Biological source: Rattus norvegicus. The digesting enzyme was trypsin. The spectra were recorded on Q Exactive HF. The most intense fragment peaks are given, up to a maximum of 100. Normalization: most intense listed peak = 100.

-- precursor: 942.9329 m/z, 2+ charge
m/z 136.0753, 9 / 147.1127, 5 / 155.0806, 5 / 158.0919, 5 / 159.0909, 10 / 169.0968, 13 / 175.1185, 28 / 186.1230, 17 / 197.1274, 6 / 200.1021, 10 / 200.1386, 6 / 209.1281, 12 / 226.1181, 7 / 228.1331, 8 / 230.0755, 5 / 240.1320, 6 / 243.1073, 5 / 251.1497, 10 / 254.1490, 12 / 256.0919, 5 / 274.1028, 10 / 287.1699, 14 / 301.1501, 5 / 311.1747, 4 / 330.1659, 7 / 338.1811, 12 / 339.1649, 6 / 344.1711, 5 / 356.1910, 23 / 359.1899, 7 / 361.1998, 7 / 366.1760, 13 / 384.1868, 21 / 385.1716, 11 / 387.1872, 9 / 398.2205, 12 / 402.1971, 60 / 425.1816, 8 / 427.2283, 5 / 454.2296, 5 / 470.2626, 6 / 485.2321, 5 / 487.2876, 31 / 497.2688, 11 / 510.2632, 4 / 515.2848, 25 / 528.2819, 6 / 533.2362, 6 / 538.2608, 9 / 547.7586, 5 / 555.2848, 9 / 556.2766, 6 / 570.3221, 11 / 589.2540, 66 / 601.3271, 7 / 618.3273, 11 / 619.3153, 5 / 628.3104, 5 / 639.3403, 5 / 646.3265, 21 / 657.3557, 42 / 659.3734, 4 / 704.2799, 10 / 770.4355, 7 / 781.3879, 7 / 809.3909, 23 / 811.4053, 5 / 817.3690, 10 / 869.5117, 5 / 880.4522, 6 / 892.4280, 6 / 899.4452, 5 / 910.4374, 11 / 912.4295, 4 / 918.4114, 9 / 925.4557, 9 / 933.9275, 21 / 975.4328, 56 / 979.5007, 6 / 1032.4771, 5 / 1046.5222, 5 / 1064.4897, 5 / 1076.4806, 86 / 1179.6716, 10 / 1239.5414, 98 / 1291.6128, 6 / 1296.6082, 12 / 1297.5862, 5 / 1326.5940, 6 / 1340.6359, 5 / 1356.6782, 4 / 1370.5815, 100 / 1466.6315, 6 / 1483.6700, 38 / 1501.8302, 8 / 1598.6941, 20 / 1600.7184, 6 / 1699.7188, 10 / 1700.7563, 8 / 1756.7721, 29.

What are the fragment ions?
y(1) = 175.1185; y(2) = 361.1998; y(3) = 589.2540; y(4) = 704.2799; y(5) = 817.3690; y(6) = 918.4114; y(7) = 975.4328; y(8) = 1076.4806; y(9) = 1239.5414; y(10) = 1370.5815; y(11) = 1483.6700; y(12) = 1598.6941; y(14) = 1756.7721; b(2) = 186.1230; b(3) = 287.1699; b(4) = 402.1971; b(5) = 515.2848; b(6) = 646.3265; b(7) = 809.3909; b(8) = 910.4374; b(12) = 1296.6082; y(1)-NH3 = 158.0919; y(2)-NH3 = 344.1711; y(11)-NH3 = 1466.6315; b(2)-NH3 = 169.0968; b(4)-H2O = 384.1868; b(4)-NH3 = 385.1716; b(5)-H2O = 497.2688; b(6)-H2O = 628.3104; b(8)-H2O = 892.4280; a(5) = 487.2876; a(6) = 618.3273; a(7) = 781.3879; precursor-H2O++ = 933.9275; int. GTD-H2O = 256.0919; int. GTD = 274.1028; int. TDI = 330.1659; int. GTDI = 387.1872; imm(Y) = 136.0753; imm(W) = 159.0909

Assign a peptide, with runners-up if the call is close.
KGTDIMYTGTLDC[Nethylmaleimide]WR
ID confidence: 99%

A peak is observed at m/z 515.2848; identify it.
At m/z 515.2848: b(5), corresponding to the first 5 residues (KGTDI), charge 1+.

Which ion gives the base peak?
The peak at m/z 1370.5815 is the ion y(10), which here means the last 10 residues (MYTGTLDCWR), charge 1+.

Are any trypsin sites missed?
The count is 1, after K1.

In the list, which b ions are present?
b2, b3, b4, b5, b6, b7, b8 and b12.